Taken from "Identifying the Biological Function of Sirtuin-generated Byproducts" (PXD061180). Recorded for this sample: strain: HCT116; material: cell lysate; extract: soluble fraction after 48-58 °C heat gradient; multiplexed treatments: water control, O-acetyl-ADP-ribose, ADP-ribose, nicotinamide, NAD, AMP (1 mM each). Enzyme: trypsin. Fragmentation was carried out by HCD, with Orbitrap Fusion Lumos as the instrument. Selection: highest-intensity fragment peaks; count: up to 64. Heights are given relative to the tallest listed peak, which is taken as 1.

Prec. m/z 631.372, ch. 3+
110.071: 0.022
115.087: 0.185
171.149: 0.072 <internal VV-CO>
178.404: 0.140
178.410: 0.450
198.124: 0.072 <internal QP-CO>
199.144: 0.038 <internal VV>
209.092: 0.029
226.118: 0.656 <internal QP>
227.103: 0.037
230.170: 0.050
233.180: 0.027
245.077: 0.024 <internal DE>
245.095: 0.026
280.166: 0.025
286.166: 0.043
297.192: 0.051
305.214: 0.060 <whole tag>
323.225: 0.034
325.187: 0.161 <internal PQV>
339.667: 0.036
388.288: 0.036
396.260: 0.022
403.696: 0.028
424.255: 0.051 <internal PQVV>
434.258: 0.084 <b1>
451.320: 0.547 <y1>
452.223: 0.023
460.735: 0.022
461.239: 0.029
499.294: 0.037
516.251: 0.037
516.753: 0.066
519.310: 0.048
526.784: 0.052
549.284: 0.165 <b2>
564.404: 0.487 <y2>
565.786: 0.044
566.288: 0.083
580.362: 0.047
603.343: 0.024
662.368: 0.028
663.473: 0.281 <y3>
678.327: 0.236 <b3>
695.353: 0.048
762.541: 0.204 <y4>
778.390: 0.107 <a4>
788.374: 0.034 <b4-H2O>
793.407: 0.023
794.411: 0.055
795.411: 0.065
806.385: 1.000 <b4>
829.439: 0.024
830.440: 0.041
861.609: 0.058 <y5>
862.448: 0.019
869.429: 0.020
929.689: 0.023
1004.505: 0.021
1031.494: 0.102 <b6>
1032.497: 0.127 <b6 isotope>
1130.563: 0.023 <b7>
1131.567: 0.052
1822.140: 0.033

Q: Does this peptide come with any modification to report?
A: The answer is yes: a TMTpro tag on the N-terminus and a TMTpro tag on K11.

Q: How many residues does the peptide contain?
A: Peptide length = 11 residues.

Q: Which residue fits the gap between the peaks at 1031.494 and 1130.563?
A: The step is 99.069; valine (V) has residue mass 99.068 and matches it.

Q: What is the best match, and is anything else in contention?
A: [TMTpro]-EDEQPQVVVLK[TMTpro]
Match confidence: 0.99
Also possible: none